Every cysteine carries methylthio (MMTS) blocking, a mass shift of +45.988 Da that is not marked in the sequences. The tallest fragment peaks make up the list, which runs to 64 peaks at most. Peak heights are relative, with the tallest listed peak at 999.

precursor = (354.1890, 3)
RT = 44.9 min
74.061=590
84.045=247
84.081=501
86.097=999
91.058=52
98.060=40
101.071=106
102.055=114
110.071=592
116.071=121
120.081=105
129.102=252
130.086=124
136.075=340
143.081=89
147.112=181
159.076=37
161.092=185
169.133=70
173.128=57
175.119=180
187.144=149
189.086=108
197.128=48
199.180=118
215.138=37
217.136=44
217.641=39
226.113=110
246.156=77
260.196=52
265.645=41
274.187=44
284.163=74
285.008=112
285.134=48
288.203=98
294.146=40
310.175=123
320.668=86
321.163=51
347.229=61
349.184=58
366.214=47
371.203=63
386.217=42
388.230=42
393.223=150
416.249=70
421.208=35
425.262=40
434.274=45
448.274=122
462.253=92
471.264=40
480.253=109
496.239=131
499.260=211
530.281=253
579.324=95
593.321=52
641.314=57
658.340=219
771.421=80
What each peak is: y1+ +R (175.119) | y2+ +A (246.156) | y3+ +F (393.223) | y4+ +H (530.281) | y4++ (265.645) | y5+ +Q (658.340) | y6+ +L (771.421) | y6++ (386.217) | y8++ +ST (480.253) | b2+ +TS (189.086) | y5-NH3+ (641.314) | y5-NH3++ (321.163) | a1+ (74.061) | a2+ (161.092) | int TL-CO (187.144) | int TL-H2O (197.128) | int TL (215.138) | int HF (285.134) | imm Q-NH3 (84.045) | imm L/I (86.097) | imm Q (101.071) | imm H (110.071) | imm F (120.081)
Possible peptides:
* TSTLQHFAR (0.99)
Modified residues: none
Chemical formula: C46H73N15O14
Error: -0.9 ppm
Intensity explained: 52%
Backbone bonds with an ion: 8 of 8
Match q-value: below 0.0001
Species: Saccharomyces cerevisiae
Precursor neutral mass: 1059.545 Da
Order taken from the database: none

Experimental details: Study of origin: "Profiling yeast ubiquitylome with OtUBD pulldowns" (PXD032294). The sample material stems from Saccharomyces cerevisiae. Conditions of this sample: material: whole cell lysate, affinity pulldown eluate; medium: YPD; time: mid-exponential phase. The proteins had been digested by trypsin. Which instrument? Q Exactive.